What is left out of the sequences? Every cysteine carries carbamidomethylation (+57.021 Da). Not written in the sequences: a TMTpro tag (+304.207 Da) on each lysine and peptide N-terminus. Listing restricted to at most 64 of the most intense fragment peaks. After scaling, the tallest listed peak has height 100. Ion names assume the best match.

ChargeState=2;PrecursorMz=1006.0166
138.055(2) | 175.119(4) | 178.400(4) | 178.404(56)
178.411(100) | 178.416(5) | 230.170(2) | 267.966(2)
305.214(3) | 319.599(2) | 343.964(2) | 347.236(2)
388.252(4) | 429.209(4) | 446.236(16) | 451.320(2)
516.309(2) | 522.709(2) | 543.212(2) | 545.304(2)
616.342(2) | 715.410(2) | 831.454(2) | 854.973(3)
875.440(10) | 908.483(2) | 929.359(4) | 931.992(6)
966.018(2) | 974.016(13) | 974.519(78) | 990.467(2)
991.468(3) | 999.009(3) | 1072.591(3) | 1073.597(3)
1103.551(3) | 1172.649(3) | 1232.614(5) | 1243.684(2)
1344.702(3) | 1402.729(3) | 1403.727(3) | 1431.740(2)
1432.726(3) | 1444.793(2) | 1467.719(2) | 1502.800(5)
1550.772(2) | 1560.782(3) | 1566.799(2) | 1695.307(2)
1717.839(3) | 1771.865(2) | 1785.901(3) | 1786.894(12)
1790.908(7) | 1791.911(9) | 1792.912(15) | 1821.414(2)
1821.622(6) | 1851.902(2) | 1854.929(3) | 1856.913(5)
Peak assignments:
ion	m/z
y1	175.119
tag ion	305.214
y4-NH3	429.209
y4	446.236
b2-CH4SO	516.309
y5	545.304
y6	616.342
y7	715.410
y8	875.440
b5	908.483
p-CH4SO^2	974.016
y9	990.467
y9 M+1	991.468
b7-CH4SO	1072.591
b7-CH4SO M+1	1073.597
y10	1103.551
y12	1344.702
b10-CH4SO	1402.729
b10-CH4SO M+1	1403.727
Proposed sequence: M(ox)QSLQLDCVAVPSSR
Certainty: 90%
Modifications: oxidation on M1; Calculated mass: 2010.0199 Da; Mass error: -0.6 ppm; Species: Homo sapiens; Precursor neutral mass: 2010.019 Da

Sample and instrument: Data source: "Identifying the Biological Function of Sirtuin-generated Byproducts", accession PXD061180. Derived from Homo sapiens. The sample: strain: HCT116; material: cell lysate; extract: soluble fraction after 48-58 °C heat gradient; multiplexed treatments: water control, O-acetyl-ADP-ribose, ADP-ribose, nicotinamide, NAD, AMP (1 mM each). Protein digestion was performed with trypsin. The measurements used Orbitrap Fusion Lumos as the mass spectrometer and HCD for fragmentation.